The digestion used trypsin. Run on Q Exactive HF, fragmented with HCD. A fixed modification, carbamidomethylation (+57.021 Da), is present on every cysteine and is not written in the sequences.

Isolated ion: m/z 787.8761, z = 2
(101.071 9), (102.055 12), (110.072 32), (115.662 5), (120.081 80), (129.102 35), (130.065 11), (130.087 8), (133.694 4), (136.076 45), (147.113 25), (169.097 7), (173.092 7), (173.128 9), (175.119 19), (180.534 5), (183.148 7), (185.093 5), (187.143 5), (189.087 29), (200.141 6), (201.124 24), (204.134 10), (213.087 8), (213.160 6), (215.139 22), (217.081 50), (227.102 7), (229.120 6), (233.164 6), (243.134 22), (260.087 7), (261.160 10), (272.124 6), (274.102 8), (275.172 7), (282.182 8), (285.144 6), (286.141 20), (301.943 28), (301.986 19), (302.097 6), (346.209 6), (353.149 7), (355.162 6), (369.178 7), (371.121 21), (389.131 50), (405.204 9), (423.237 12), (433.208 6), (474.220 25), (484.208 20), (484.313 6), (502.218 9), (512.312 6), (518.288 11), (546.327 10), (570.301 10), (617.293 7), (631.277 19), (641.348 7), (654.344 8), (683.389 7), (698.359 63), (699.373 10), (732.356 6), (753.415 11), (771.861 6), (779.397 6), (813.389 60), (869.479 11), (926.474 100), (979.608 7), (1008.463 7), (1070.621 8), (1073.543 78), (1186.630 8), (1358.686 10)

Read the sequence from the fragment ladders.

With m/z 787.8761 and charge 2+, the precursor has a neutral mass of 1573.738 Da.

Stepping through the y ions from the C-terminus, beginning from water plus a proton (19.018):
y1 175.119: +156.101 = R
y3 423.237: +248.118 = tentatively F + T, order unknown
y4 570.301: +147.064 = F
y5 641.348: +71.047 = A
y6 698.359: +57.011 = G
y7 813.389: +115.030 = perhaps D
y8 926.474: +113.085 = L/I
y9 1073.543: +147.069 = F
y10 1186.630: +113.087 = L/I
y12 1358.686: +172.056 = tentatively D + G, order unknown
Whole peptide (MH+) minus the last y ion: 216.06 = tentatively D + T, or E + S, order unknown

We read the b series from the N-terminus, starting from a proton (1.007):
b2 217.081: +216.074 = tentatively D + T, or E + S, order unknown
b3 274.102: +57.021 = G
b4 389.131: +115.029 = D
b5 502.218: +113.087 = L/I

Reading, N- to C-terminus: <216.074>GDLFL<115.030>GAF<248.118>R (unresolved stretches are given as masses). Leu and Ile weigh the same, so both are written L.

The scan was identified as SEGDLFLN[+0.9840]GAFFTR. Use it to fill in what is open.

Gap 216.074 -> SE (216.075)
Gap 115.030 -> N[+0.9840] (115.027)
Gap 248.118 -> FT (248.116)
Peptide mass: 1573.741 Da (calculated).

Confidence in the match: very high
Peak identities:
Imm-E 102.055
Imm-F 120.081
y(1) 175.119
a(2) 189.087
DL-CO internal 201.124
b(2) 217.081
DL internal 229.120
LF-CO internal 233.164
LF internal 261.160
b(3) 274.102
GDL internal 286.141
EGD internal 302.097
b(4)-H2O 371.121
b(4) 389.131
y(3) 423.237
GDLF internal 433.208
a(5) 474.220
b(5)-H2O 484.208
b(5) 502.218
y(4) 570.301
b(6)-H2O 631.277
y(5) 641.348
y(6) 698.359
y(7) 813.389
y(8) 926.474
y(9) 1073.543
y(10) 1186.630
y(12) 1358.686